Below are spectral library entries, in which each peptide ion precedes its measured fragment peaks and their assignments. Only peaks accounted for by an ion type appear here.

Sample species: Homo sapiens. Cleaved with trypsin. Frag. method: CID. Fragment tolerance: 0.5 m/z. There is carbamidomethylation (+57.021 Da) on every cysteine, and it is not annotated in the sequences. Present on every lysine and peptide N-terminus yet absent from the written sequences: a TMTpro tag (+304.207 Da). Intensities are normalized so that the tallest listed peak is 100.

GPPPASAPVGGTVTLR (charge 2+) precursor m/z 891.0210
- mz:1607.1 int:7 b15
- mz:1421.0 int:31 y15 M+1
- mz:1420.0 int:90 y15
- mz:1324.1 int:8 y14 M+1
- mz:1323.0 int:35 y14
- mz:1226.9 int:9 y13 M+1
- mz:1225.9 int:41 y13
- mz:1128.9 int:6 y12
- mz:1078.8 int:14 b9
- mz:1058.8 int:5 y11 M+1
- mz:1057.7 int:28 y11
- mz:971.8 int:7 y10 M+1
- mz:970.7 int:19 y10
- mz:900.7 int:13 y9 M+1
- mz:899.6 int:51 y9
- mz:882.6 int:21 b7
- mz:882.0 int:12 p-H2O++
- mz:864.6 int:23 b7-H2O
- mz:854.6 int:6 a7
- mz:811.6 int:16 b6
- mz:802.5 int:5 y8
- mz:793.6 int:7 b6-H2O
- mz:724.6 int:14 b5
- mz:710.6 int:100 y15++
- mz:703.5 int:16 y7
- mz:662.1 int:44 y14++
- mz:646.5 int:6 y6
- mz:613.5 int:7 y13++
- mz:362.3 int:41 b1
Reliability: 99%